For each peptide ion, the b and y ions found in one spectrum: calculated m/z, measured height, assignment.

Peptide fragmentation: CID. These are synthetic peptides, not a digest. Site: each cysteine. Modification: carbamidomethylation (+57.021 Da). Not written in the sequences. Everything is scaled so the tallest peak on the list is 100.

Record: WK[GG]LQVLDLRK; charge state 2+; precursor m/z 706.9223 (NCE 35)
303.214	4	y2
372.242	2	y6²⁺
385.221	2	b5²⁺
416.298	61	y3
429.224	24	b2
492.814	1	y8²⁺
531.325	20	y4
542.309	26	b3
555.819	2	b8²⁺
613.883	20	y9²⁺
633.870	20	b9²⁺
644.409	28	y5
670.367	9	b4
743.477	21	y6
769.436	11	b5
871.536	30	y7
882.520	10	b6
984.620	100	y8
997.547	35	b7
1110.631	4	b8
1226.758	1	y9
1266.732	2	b9

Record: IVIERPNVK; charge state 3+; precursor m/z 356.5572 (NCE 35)
147.113	1	y1
213.160	42	b2
307.193	4	y5²⁺
326.244	1	b3
371.714	13	y6²⁺
428.256	100	y7²⁺
461.279	1	b8²⁺
477.790	84	y8²⁺

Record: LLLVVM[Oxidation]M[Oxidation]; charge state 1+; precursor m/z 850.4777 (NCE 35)
313.089	83	y2
340.259	8	b3
412.157	100	y3
439.328	19	b4
511.225	53	y4
538.396	41	b5
624.310	69	y5
685.432	54	b6
737.394	4	y6

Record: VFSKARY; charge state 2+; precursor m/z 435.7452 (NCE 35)
182.081	2	y1
247.144	17	b2
269.161	2	y4²⁺
312.677	29	y5²⁺
334.176	4	b3
338.182	4	y2
345.208	14	b6²⁺
386.211	62	y6²⁺
409.219	25	y3
462.271	1	b4
537.314	13	y4
624.346	100	y5
771.415	5	y6

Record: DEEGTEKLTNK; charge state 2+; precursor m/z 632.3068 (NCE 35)
245.077	30	b2
261.156	5	y2
302.195	1	y5²⁺
362.203	2	y3
366.716	2	y6²⁺
374.119	16	b3
417.240	5	y7²⁺
431.141	5	b4
445.751	33	y8²⁺
475.287	2	y4
502.233	46	b9²⁺
510.272	100	y9²⁺
532.189	12	b5
559.254	8	b10²⁺
574.793	79	y10²⁺
603.382	53	y5
661.231	5	b6
732.425	29	y6
789.326	1	b7
833.473	19	y7
890.494	70	y8
1003.458	8	b9
1019.537	26	y9
1117.501	6	b10

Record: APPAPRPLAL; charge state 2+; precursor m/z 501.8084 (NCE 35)
169.097	17	b2
266.150	4	b3
337.187	18	b4
400.742	1	b8²⁺
413.276	2	y4
417.763	42	y8²⁺
436.261	10	b9²⁺
466.290	47	y9²⁺
590.341	2	b6
666.430	30	y6
737.467	5	y7
800.478	1	b8
834.520	100	y8
871.515	2	b9